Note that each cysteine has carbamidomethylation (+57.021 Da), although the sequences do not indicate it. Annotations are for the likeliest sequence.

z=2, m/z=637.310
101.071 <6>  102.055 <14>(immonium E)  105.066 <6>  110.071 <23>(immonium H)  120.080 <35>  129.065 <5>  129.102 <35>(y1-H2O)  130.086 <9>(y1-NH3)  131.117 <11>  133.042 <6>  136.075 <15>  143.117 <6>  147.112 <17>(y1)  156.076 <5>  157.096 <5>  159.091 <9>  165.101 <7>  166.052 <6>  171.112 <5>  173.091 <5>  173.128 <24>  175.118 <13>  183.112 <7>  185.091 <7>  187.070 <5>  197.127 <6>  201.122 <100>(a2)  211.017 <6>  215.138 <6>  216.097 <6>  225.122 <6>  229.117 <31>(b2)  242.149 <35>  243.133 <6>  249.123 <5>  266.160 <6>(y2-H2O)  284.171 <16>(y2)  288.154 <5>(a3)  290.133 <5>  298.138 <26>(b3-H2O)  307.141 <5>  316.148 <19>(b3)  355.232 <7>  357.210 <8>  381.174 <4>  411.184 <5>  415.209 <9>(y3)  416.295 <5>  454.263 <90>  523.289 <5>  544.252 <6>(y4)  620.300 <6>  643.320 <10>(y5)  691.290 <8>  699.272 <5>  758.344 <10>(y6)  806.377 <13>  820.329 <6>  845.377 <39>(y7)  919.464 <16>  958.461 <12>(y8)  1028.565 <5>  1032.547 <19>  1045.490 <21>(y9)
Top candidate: DLSLSDVEMHK (prob. 0.99)
PTMs: none | Intensity explained: 46% | Precursor neutral mass: 1272.605 Da | Order taken from the database: D1-L2

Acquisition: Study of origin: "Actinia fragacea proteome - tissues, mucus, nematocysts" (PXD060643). The specimen is from Actinia fragacea. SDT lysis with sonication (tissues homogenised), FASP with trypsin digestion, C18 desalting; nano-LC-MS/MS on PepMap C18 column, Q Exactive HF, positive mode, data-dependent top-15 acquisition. The sample: extract: SDT buffer protein extract, trypsin digest. Cleavage enzyme: trypsin. Spectrometer: Q Exactive HF.